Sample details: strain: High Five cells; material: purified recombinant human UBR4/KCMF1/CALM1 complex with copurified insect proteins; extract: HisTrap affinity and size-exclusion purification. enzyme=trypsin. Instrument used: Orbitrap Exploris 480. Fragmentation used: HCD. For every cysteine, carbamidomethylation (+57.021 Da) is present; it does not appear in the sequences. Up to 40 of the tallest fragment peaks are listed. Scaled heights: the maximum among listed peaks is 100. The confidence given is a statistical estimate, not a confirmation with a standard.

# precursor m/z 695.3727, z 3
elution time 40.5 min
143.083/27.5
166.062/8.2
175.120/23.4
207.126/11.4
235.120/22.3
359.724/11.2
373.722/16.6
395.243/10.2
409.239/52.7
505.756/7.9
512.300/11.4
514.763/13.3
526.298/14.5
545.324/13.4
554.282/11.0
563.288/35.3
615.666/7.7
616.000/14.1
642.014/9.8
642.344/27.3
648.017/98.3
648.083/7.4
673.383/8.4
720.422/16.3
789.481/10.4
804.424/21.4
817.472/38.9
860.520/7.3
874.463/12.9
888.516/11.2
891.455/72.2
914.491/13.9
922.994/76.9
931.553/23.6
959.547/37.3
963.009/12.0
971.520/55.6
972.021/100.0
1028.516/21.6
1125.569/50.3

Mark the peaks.
b2 = 143.083, y1 = 175.120, internal-PH-28 = 207.126, internal-PH = 235.120, y8-18^2 = 505.756, y8^2 = 514.763, y4 = 545.324, y9-18^2 = 554.282, y9^2 = 563.288, y16^3 = 615.666, y16^3 iso1 = 616.000, y17^3 = 648.017, y5 = 673.383, y6 = 804.424, a9 = 860.520, y15^2 = 874.463, b9 = 888.516, y7 = 891.455, y16^2 = 922.994, a10 = 931.553, b10 = 959.547, y17-17^2 = 963.009, y17^2 = 971.520, y17^2 iso1 = 972.021, y8 = 1028.516, y9 = 1125.569

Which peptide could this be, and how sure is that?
{"AAPPARPNLAPHSMQWAIR": "firm, 99%"}